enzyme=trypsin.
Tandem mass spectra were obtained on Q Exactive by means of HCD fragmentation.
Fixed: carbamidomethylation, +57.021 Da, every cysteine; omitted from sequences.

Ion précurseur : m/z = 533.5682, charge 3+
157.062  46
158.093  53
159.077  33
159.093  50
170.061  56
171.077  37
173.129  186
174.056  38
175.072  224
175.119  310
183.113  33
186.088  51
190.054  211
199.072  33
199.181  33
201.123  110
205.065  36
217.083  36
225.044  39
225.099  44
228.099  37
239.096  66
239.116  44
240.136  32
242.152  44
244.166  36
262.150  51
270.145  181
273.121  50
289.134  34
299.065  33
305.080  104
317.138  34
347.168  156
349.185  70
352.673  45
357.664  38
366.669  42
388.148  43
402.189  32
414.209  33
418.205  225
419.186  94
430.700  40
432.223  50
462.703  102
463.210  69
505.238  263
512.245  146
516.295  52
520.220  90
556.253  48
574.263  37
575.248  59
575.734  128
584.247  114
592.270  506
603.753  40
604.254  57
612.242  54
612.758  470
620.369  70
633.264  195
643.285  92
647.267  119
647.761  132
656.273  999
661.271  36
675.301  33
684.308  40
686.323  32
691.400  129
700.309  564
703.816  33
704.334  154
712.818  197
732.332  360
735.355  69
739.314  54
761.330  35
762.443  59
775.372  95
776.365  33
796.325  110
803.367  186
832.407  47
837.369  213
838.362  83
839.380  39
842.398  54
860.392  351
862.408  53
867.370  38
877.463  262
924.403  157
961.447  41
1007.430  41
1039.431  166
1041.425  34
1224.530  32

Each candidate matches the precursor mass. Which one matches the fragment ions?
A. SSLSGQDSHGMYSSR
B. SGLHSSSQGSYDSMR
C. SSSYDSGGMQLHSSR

Candidate A, SSLSGQDSHGMYSSR.

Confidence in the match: 0.99
Matched peaks: 175.12 -> y1 +R, 262.15 -> y2 +S, 349.19 -> y3 +S, 512.25 -> y4 +Y, 643.29 -> y5 +M, 700.31 -> y6 +G, 837.37 -> y7 +H, 419.19 -> y7++, 924.40 -> y8 +S, 462.70 -> y8++, 1039.43 -> y9 +D, 520.22 -> y9++, 584.25 -> y10++ +Q, 1224.53 -> y11 +G, 612.76 -> y11++, 656.27 -> y12++ +S, 712.82 -> y13++ +L, 175.07 -> b2 +SS, 675.30 -> b7, 158.09 -> y1-NH3, 575.25 -> y10-H2O++, 575.73 -> y10-NH3++, 603.75 -> y11-H2O++, 604.25 -> y11-NH3++, 647.27 -> y12-H2O++, 647.76 -> y12-NH3++, 703.82 -> y13-H2O++, 157.06 -> b2-H2O, 270.15 -> b3-H2O, 173.13 -> internal-SL-CO, 183.11 -> internal-SL-H2O, 186.09 -> internal-GQ, 201.12 -> internal-SL, 225.10 -> internal-SH, 273.12 -> internal-SGQ, 388.15 -> internal-SGQD